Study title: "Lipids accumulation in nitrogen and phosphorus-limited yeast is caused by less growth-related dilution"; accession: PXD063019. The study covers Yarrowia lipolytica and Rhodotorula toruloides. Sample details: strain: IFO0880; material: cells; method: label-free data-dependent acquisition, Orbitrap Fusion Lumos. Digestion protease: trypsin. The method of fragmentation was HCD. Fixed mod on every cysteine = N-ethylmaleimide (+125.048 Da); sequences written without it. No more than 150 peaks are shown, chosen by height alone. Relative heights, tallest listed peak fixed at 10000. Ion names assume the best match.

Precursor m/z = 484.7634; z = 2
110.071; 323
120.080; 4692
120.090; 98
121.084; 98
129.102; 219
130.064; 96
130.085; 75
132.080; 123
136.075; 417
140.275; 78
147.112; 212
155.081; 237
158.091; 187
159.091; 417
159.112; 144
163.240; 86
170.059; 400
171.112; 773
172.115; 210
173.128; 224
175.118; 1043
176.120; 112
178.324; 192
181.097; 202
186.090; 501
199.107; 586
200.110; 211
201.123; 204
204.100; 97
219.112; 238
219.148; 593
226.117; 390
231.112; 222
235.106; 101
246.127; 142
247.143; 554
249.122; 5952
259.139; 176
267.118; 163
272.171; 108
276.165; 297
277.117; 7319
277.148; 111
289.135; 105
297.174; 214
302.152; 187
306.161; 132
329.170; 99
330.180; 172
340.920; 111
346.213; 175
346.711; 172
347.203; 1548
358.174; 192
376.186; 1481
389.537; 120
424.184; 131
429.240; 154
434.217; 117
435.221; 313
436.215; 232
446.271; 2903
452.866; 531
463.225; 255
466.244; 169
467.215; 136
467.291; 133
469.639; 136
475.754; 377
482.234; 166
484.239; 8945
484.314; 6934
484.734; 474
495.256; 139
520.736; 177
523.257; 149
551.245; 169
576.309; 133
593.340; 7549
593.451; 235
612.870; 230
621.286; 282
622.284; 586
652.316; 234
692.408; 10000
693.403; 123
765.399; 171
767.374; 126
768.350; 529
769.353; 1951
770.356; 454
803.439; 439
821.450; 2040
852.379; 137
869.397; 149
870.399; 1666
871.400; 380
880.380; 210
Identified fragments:
- y1, 175.118
- y2, 276.165
- y3, 347.203
- y4, 446.271
- y5, 593.340
- y5++, 297.174
- y6, 692.408
- y6++, 346.711
- y7, 821.450
- b2, 277.117
- b3, 376.186
- b4, 523.257
- y1-NH3, 158.091
- y2-NH3, 259.139
- y3-NH3, 330.180
- y5-NH3, 576.309
- y7-H2O, 803.439
- b3-H2O, 358.174
- a2, 249.122
- a4, 495.256
- precursor-H2O++, 475.754
- int VA, 171.112
- int VF-CO, 219.148
- int VF, 247.143
- int VFV, 346.213
- imm. F, 120.080
- imm. F isotope, 121.084
- int VA isotope, 172.115
- y1 isotope, 176.120
Peptide call: FEVFVATR (near certain, 99%)
PTMs: none
Molecular formula: C46H69N11O12
Bonds covered: 7 of 7
Observed mass: 967.512 Da